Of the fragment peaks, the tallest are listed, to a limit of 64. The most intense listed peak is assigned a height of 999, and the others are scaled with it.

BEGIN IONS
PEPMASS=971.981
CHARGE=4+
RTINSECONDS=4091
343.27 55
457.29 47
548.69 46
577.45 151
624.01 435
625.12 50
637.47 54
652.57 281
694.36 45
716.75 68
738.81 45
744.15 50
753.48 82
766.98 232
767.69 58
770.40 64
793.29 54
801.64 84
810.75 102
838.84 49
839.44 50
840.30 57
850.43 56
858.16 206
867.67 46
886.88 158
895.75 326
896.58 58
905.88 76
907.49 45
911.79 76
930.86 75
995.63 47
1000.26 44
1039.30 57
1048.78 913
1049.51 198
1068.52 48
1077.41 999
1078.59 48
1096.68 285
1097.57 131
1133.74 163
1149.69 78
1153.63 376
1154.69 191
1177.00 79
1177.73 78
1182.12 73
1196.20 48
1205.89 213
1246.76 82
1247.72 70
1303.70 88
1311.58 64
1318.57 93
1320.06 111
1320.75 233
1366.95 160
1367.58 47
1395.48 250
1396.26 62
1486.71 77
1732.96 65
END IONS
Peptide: [+229.1629]-GPPGSQSQQGPPQGSLGPPPQGGMQGPPGPQGQQNPAR
Chance of being right: 99%
Alternative assignments: none close
Chemical formula: C161[13C]4H259N52[15N]O54S
Theoretical neutral mass: 3883.8975 Da
Share of listed intensity explained: 72%
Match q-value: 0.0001
Source protein: pre-mRNA 3' end processing protein WDR33 (WDR33, Q9C0J8)
Residues: 854-891
Measured neutral mass: 3883.895 Da
Annotation: y_3 at 343.27 | y_4 at 457.29 | y_7 at 770.40 | y_9 at 995.63 | y_11 at 1149.69 | y_12 at 1246.76 | y_12++ at 624.01 | y_13 at 1303.70 | y_13++ at 652.57 | y_20++ at 1000.26 | y_21++ at 1048.78 | y_22++ at 1077.41 | y_24++ at 1177.00 | y_25++ at 1205.89 | y_27++ at 1318.57 | y_28++ at 1366.95 | y_29++ at 1395.48 | b_6 at 753.48 | b_7 at 840.30 | b_9 at 1096.68 | b_10 at 1153.63 | b_10++ at 577.45 | b_14++ at 766.98 | b_16 at 1732.96 | b_17++ at 895.75 | b_26++ at 1320.06 | y_16++ or b_15++ at 810.75 | y_23++ or b_22++ at 1133.74 | b_9 isotope at 1097.57 | b_10 isotope at 1154.69 | y_12 isotope at 1247.72

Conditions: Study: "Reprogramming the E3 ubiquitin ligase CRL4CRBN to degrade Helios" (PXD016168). Biological source: Homo sapiens. The sample was digested using trypsin. Note that the data were acquired on Orbitrap Fusion Lumos with CID fragmentation. Expect fragment mass errors of up to 0.5 m/z.